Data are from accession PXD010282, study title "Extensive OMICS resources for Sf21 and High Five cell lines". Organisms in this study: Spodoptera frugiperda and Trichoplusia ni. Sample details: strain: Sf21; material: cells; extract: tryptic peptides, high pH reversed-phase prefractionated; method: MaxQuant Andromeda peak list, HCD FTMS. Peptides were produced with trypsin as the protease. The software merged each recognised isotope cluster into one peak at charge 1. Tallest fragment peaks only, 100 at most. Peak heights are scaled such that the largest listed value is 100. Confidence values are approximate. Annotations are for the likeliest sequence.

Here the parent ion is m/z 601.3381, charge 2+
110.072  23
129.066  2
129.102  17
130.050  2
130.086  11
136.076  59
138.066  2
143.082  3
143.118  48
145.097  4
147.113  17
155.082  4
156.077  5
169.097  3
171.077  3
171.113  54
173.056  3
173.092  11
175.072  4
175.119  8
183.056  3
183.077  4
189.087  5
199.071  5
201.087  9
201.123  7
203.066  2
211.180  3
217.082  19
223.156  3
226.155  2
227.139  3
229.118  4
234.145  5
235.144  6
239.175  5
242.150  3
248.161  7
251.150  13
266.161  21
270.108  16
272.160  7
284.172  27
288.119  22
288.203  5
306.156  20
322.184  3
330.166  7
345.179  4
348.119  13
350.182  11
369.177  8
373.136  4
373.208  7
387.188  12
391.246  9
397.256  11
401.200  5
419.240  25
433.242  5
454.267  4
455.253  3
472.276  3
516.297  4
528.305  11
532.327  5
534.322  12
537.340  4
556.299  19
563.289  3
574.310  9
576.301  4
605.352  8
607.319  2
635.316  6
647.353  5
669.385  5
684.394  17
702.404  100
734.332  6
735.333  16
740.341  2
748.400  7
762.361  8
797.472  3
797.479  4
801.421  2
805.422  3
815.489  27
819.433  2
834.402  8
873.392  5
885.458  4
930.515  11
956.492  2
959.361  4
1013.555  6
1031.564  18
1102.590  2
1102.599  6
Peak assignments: 147.113 = y1 +K, 284.172 = y2 +H, 397.256 = y3 +L, 605.352 = y5 +AH, 702.404 = y6 +P, 815.489 = y7 +L, 930.515 = y8 +D, 1031.564 = y9 +T, 1102.599 = y10 +A, 171.113 = b2 +VA, 272.160 = b3 +T, 387.188 = b4 +D, 805.422 = b8, 129.102 = y1-H2O, 130.086 = y1-NH3, 266.161 = y2-H2O, 1013.555 = y9-H2O, 369.177 = b4-H2O, 143.118 = a2, 145.097 = int AT-CO, 155.082 = int AT-H2O, 169.097 = int PA, 173.092 = int AT, 189.087 = int TD-CO, 199.071 = int TD-H2O, 201.123 = int DL-CO, 217.082 = int TD, 223.156 = int HL-CO, 229.118 = int DL, 251.150 = int HL, 270.108 = int ATD-H2O, 288.119 = int ATD, 306.156 = int PAH, 330.166 = int TDL, 401.200 = int ATDL, 419.240 = int LPAH, 556.299 = int PAHLH, 110.072 = imm. H
Top hit: VATDLPAHLHK
Match probability: 99%
Mods: none
Elemental formula: C54H88N16O15
Calculated mass: 1200.6615 Da
Share of listed intensity explained: 63%
Bonds covered: 9 of 10
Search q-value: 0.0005
Measured neutral mass: 1200.662 Da
Order taken from the database: A7-H8